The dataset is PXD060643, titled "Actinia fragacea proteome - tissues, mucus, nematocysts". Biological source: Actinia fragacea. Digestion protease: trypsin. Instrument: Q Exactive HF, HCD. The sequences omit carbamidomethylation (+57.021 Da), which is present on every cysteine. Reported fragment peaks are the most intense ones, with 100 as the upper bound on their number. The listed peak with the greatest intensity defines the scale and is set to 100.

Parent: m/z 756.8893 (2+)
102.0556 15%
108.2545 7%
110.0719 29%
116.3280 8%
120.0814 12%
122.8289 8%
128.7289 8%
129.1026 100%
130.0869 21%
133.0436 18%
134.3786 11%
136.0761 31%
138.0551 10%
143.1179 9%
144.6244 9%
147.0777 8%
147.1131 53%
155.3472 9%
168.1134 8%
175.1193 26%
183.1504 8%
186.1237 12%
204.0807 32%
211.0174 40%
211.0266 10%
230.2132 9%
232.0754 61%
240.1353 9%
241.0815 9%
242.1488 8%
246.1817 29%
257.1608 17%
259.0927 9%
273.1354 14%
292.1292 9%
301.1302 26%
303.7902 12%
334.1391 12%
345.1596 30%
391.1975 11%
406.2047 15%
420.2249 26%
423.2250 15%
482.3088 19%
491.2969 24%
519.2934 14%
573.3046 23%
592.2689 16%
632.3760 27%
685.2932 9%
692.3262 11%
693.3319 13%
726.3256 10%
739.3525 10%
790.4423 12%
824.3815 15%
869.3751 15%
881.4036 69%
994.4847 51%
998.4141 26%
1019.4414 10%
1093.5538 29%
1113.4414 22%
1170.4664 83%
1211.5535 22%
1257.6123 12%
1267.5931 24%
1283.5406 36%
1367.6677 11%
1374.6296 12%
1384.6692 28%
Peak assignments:
- 147.1131: y1+ +K
- 246.1817: y2+ +V
- 824.3815: y7+
- 881.4036: y8+ +G
- 994.4847: y9+ +I
- 1093.5538: y10+ +V
- 1384.6692: y13+ +GAY
- 186.1237: b2+ +KG
- 257.1608: b3+ +A
- 420.2249: b4+ +Y
- 519.2934: b5+ +V
- 632.3760: b6+ +I
- 790.4423: b8+ +GT
- 1267.5931: b12+
- 129.1026: y1-H2O+
- 130.0869: y1-NH3+
- 1367.6677: y13-NH3+
- 168.1134: b2-H2O+
- 240.1353: b3-NH3+
- 491.2969: a5+
- 292.1292: internal GAY
- 391.1975: internal GAYV
- 102.0556: imm E
- 133.0436: imm C(cam)
- 136.0761: imm Y
Assignment: KGAYVIGTCSTEVK, probability 99%
Molecular formula: C65H109N17O22S
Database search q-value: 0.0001
Peptide ends: one end was not made by the enzyme
Residues the ladder does not order: C9-E12